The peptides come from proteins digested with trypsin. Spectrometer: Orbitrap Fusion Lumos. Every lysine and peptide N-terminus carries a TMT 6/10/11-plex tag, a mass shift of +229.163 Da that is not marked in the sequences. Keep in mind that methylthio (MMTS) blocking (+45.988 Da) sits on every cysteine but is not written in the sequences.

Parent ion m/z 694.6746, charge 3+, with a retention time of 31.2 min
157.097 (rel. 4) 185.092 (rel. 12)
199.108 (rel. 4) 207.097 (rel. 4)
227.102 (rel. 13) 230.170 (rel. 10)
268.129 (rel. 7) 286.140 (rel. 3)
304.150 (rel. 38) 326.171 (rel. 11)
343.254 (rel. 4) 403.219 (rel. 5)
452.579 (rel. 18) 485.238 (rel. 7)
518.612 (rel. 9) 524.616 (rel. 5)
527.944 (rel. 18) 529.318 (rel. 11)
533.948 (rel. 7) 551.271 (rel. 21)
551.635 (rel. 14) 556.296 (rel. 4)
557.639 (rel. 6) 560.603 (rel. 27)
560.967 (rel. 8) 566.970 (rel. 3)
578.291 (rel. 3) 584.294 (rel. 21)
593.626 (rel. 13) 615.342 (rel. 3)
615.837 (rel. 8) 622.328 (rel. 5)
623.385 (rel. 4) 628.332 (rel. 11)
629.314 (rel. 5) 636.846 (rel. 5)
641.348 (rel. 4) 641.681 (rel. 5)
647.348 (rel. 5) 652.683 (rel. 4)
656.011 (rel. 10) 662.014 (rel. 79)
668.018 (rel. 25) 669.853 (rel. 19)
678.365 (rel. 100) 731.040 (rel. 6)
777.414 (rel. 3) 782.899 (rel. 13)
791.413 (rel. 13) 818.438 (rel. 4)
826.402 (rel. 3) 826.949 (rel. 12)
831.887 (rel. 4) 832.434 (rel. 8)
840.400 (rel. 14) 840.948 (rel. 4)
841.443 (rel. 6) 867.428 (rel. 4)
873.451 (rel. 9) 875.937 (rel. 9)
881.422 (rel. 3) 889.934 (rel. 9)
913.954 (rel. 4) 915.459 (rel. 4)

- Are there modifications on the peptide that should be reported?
  Yes. Modification(s): phosphorylation on T10.

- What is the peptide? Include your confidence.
  IGESQESRRT(ph)PEVPST (prob. 95%)

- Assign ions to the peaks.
  - 157.097: internal PS-28
- 185.092: internal PS
- 199.108: internal PE-28
- 207.097: y2
- 227.102: internal PE
- 230.170: cleaved tag
- 286.140: y3-18
- 304.150: y3
- 326.171: internal PEV
- 343.254: b1
- 403.219: y4
- 529.318: b3
- 556.296: y10-98^2
- 628.332: b9-17^2
- 629.314: y6
- 636.846: b9^2
- 662.014: precursor-98^3
- 678.365: b10-98^2
- 791.413: b12-98^2
- 831.887: b12-17^2
- 840.400: b12^2
- 840.948: b13-98^2
- 841.443: b13-98^2+i
- 873.451: b6
- 881.422: b13-17^2
- 889.934: b13^2

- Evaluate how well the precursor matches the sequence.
  Error +1.3 ppm vs. calculated m/z 694.6737.

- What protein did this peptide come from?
  G-protein coupled receptor 157 (Gpr157, Q8C206), residues 315 to 330.

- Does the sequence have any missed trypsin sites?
  Number missed: 2, directly after R8 and R9.

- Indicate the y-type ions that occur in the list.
  y2, y3, y4 and y6.